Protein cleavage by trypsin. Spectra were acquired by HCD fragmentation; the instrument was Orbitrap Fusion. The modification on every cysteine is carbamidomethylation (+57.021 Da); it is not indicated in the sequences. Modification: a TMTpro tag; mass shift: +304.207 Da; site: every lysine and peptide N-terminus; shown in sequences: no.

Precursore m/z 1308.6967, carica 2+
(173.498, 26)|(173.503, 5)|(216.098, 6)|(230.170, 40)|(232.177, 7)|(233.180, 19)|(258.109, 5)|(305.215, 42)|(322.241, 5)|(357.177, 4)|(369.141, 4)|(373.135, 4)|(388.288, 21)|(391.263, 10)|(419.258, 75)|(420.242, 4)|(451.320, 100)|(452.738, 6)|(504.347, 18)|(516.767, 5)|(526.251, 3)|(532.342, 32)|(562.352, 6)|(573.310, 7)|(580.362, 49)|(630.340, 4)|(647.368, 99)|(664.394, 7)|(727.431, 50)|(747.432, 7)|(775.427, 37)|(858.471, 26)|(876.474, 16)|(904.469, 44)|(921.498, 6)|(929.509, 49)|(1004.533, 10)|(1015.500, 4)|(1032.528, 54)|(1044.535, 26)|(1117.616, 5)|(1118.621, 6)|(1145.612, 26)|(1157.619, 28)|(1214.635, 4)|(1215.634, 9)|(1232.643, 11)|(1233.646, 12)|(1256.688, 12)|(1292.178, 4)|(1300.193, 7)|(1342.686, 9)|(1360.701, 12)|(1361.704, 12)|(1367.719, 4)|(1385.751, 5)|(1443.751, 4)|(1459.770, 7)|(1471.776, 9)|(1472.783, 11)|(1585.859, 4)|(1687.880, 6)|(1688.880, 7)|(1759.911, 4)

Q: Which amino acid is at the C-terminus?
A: Lysine [K].

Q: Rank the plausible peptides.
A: NLDQEQLSQVLDAMFEK
Match confidence: very strong
Not ruled out: none in contention

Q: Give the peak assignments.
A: 216.098 -> SQ internal, 258.109 -> QE internal, 305.215 -> intact tag, 357.177 -> LDQ internal, 373.135 -> DQE internal, 391.263 -> a(1), 419.258 -> b(1), 451.320 -> y(1), 504.347 -> a(2), 532.342 -> b(2), 562.352 -> y(2)-H2O, 580.362 -> y(2), 630.340 -> b(3)-NH3, 647.368 -> b(3), 727.431 -> y(3), 747.432 -> a(4), 775.427 -> b(4), 858.471 -> y(4), 876.474 -> a(5), 904.469 -> b(5), 929.509 -> y(5), 1004.533 -> a(6), 1015.500 -> b(6)-NH3, 1032.528 -> b(6), 1044.535 -> y(6), 1117.616 -> a(7), 1118.621 -> a(7) isotope, 1145.612 -> b(7), 1157.619 -> y(7), 1214.635 -> b(8)-H2O, 1232.643 -> b(8), 1233.646 -> b(8) isotope, 1256.688 -> y(8), 1300.193 -> p-NH3^2+, 1342.686 -> b(9)-H2O, 1360.701 -> b(9), 1361.704 -> b(9) isotope, 1367.719 -> y(9)-NH3, 1459.770 -> b(10), 1471.776 -> y(10), 1472.783 -> y(10) isotope, 1687.880 -> b(12), 1688.880 -> b(12) isotope

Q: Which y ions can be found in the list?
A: y1, y2, y3, y4, y5, y6, y7, y8 and y10.

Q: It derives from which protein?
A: cAMP-dependent protein kinase type II-alpha regulatory subunit (Prkar2a, P12368), residues 139 to 155.